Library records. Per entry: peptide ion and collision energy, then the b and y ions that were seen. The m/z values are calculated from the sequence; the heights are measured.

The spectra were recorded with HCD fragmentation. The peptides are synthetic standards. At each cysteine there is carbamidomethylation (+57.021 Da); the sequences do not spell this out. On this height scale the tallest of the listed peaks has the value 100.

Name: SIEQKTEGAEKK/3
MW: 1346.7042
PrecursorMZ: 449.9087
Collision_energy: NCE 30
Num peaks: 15
147.113 23 y1
201.123 37 b2
266.658 3 y5²⁺
275.208 23 y2
404.250 2 y3
445.751 20 y8²⁺
475.287 3 y4
509.780 17 y9²⁺
532.309 22 y5
574.301 100 y10²⁺
630.843 8 y11²⁺
661.352 13 y6
687.367 2 b6
762.399 28 y7
890.494 18 y8

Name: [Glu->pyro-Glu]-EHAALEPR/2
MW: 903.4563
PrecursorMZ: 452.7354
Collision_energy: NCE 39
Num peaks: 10
175.119 24 y1
249.098 100 b2
272.172 89 y2
320.135 42 b3
391.172 18 b4
401.214 5 y3
504.257 2 b5
514.298 11 y4
585.336 26 y5
656.373 30 y6

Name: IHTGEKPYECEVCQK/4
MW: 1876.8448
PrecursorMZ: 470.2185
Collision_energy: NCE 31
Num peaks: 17
147.113 8 y1
218.105 2 y3²⁺
251.150 55 b2
267.639 4 y4²⁺
275.171 9 y2
352.198 10 b3
435.202 100 y3
463.740 12 b8²⁺
528.261 27 b9²⁺
534.270 44 y4
538.262 10 b5
608.277 24 b10²⁺
663.313 11 y5
666.357 6 b6
672.798 17 b11²⁺
823.344 2 y6
1055.516 1 b9

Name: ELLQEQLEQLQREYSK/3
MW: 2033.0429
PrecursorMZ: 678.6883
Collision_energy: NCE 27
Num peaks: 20
147.113 4 y1
234.145 5 y2
243.134 19 b2
356.218 5 b3
397.208 2 y3
462.251 3 y7²⁺
484.277 2 b4
526.280 6 y8²⁺
590.801 13 y9²⁺
613.319 5 b5
647.344 19 y10²⁺
682.352 3 y5
711.373 34 y11²⁺
775.894 92 y12²⁺
810.410 3 y6
839.923 91 y13²⁺
896.465 100 y14²⁺
953.007 2 y15²⁺
1051.553 2 y8
1180.596 3 y9

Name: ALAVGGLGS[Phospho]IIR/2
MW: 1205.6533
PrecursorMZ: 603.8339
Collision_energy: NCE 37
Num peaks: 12
175.119 22 y1
185.128 100 b2
256.166 69 b3
288.203 7 y2
401.287 7 y3
568.285 2 y4
625.307 5 y5
738.391 2 y6
795.412 7 y7
852.434 29 y8
951.502 8 y9
1022.539 6 y10